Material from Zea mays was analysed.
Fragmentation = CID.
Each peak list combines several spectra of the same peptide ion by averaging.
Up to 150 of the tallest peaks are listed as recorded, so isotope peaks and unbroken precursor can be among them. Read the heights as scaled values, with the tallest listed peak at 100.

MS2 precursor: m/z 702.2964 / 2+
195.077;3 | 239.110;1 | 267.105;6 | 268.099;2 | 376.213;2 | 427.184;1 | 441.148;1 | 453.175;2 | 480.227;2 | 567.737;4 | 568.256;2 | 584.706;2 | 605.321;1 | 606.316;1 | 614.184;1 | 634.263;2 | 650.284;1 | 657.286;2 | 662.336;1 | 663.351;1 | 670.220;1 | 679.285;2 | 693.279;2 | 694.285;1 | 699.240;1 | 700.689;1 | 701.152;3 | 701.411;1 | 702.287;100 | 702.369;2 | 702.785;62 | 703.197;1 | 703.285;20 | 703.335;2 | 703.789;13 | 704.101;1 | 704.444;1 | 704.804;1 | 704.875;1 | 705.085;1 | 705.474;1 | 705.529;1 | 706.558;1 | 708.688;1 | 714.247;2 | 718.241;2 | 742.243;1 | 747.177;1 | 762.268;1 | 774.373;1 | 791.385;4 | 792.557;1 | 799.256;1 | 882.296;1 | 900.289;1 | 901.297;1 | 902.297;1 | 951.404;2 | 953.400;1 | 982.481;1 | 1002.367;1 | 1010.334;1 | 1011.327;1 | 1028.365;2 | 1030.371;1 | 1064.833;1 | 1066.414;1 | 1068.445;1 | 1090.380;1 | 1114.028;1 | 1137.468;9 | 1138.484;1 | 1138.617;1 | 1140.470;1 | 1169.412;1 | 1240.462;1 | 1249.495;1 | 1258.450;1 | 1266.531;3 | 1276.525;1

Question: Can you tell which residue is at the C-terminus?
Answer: K (lysine).

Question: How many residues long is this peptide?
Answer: Its length is 13 residues.

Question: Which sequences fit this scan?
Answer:
- HEADC[Carbamidomethyl]EGTQSAAK, 99%

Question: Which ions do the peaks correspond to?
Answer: 702.287 precursor^2+; 702.785 precursor^2+ isotope; 703.285 precursor^2+ 2nd isotope; 703.789 precursor^2+ 3rd isotope; 1137.468 y11; 267.105 b2; 791.385 y8; 1266.531 y12; 1028.365 b9; 453.175 b4; 584.706 b11-18^2+; 951.404 y9; 693.279 precursor-18^2+; 714.247 a6; 376.213 y4; 1240.462 b12-17; 1010.334 b9-18; 239.110 a2; 902.297 b8 2nd isotope; 1249.495 y12-17; 901.297 b8 isotope; 1011.327 b9-18 isotope; 900.289 b8; 799.256 b7; 742.243 b6; 605.321 y6; 662.336 y7; 1138.484 y11 isotope; 774.373 y8-17; 1066.414 y10; 1169.412 b11-17; 882.296 b8-18

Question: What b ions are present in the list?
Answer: b2, b4, b6, b7, b8 and b9.